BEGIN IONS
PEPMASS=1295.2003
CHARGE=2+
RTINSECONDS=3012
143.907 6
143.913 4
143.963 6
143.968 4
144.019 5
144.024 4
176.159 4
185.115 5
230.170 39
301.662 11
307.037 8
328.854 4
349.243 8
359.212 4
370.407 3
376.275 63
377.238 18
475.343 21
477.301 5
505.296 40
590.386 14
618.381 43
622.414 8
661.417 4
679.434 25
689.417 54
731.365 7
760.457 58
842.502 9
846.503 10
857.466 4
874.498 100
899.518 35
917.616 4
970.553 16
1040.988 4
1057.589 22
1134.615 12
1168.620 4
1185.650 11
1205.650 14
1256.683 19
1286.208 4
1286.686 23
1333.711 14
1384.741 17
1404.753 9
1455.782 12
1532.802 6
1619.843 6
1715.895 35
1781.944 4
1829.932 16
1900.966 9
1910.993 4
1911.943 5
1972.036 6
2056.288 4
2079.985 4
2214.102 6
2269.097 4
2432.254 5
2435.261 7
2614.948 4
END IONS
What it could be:
- [TMT6plex]-FQLAANPYAQAQSAGYGFVK[TMT6plex], 99%
Chemical formula: C115[13C]8H183N27[15N]2O32
Explained intensity: 85%
Bond coverage: 18 of 19
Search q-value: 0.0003
Measured neutral mass: 2588.386 Da
Order taken from the database: P7-Y8
Peak annotations: 874.498 is b6, 376.275 is y1, 760.457 is b5, 689.417 is b4, 618.381 is b3, 505.296 is b2, 230.170 is intact tag, 1715.895 is y14, 899.518 is y6, 679.434 is y4, 1286.686 is precursor-NH3(2+), 1057.589 is y8, 475.343 is y2, 1256.683 is y10, 377.238 is b1, 1384.741 is y11, 1829.932 is y15, 970.553 is y7, 1333.711 is b10, 1205.650 is b9, 590.386 is a3, 1455.782 is y12, 1134.615 is b8, 1185.650 is y9, 846.503 is a6, 1404.753 is b11, 842.502 is y5, 1900.966 is y16, 349.243 is a1, 622.414 is y3, 1532.802 is b12, 2214.102 is b19, 1619.843 is b13, 477.301 is a2, 1168.620 is y9-NH3, 857.466 is b6-NH3

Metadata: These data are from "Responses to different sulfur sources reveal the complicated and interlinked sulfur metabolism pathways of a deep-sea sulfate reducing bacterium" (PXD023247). Derived from Oceanidesulfovibrio marinus. Sample conditions: run type: fraction series; strain: CS1; material: cells. Proteolysis was carried out with trypsin. Recorded with HCD fragmentation (instrument: Q Exactive Plus).